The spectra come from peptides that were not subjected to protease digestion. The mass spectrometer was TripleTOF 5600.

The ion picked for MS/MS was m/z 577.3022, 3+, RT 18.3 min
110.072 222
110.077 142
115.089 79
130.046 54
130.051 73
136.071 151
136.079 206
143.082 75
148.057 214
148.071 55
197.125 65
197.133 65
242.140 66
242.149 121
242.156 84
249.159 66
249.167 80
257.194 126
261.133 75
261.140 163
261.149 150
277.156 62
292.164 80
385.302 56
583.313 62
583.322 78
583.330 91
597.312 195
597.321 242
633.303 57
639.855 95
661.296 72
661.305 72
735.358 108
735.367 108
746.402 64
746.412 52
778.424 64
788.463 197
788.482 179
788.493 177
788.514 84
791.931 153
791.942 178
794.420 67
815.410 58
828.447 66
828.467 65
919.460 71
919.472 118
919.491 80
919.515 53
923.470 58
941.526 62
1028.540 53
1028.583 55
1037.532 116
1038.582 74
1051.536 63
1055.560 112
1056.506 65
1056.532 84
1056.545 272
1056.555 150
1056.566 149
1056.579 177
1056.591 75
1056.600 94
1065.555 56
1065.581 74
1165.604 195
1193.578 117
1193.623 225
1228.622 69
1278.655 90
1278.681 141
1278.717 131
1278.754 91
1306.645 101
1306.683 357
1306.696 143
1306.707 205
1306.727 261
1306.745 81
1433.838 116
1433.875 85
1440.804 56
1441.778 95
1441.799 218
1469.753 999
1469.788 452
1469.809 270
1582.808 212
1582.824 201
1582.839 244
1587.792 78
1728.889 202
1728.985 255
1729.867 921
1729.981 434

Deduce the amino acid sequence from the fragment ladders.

In neutral form, the 3+ precursor at m/z 577.3022 has a mass of 1728.885 Da.

b ladder as read from the N-terminus, with a proton (1.007) as the base:
b2 143.082: +142.075 = maybe A + A
b3 242.149: +99.067 = V
b? 919.491: +677.342 = residues left unassigned
b? 1056.545: +137.054 = H
b? 1193.623: +137.078 = H
b? 1306.696: +113.073 = L/I
b? 1469.753: +163.057 = Y
b? 1582.839: +113.086 = L/I
(MH+ - H2O) less the final b ion: 129.04 = E

Putting the steps together: {142.075}V{677.342}HHLYLE. This is not a full sequence. Leu and Ile weigh the same, so both are written L.

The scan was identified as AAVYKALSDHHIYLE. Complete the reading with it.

AA accounts for the 142.075 gap (calc. 142.074).
YKALSD accounts for the 677.342 gap (calc. 677.338).
Total: 1728.884 Da calculated, 1728.885 Da from the precursor.

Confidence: secure
Annotated peaks:
imm(H)	110.072
a2+	115.089
y1-H2O+	130.051
b2+	143.082
y1+	148.057
b3+	242.149
y2+	261.140
b11++	597.312
b13++	735.367
b14++	791.931
y13++	794.420
b9+	919.491
a10+	1028.540
b10+	1056.545
a11+	1165.604
b11+	1193.623
a12+	1278.681
b12+	1306.696
a13+	1441.778
b13+	1469.753
b14+	1582.839
y13+	1587.792